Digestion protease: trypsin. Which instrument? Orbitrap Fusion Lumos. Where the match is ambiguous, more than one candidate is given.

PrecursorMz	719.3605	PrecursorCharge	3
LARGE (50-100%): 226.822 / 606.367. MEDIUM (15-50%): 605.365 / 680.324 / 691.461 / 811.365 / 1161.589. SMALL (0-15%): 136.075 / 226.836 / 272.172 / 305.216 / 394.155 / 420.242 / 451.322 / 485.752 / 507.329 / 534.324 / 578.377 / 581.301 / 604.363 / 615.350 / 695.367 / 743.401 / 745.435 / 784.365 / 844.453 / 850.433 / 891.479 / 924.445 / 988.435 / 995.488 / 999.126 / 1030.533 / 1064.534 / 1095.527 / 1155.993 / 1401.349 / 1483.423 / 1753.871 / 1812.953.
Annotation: 272.17 y2, 615.35 y5, 743.40 y6, 844.45 y7, 1064.53 y9, 1161.59 y10, 581.30 y10²⁺, 420.24 b1, 680.32 b3, 811.37 b4, 924.45 b5, 995.49 b6, 136.08 Y immonium, 305.22 tag ion
Suggested sequence: (tmtpro)-DMEMLAPGYTQTLEPR (prob. 0.99)
Mods: a TMTpro tag on the N-terminus | Precursor mass error: -0.8 ppm | Matched intensity: 32% | Bonds covered: 10 of 15 | Observed mass: 2155.060 Da | Residues whose order the peaks leave open: M2-E3, G8-Y9, T12-E14, P15-R16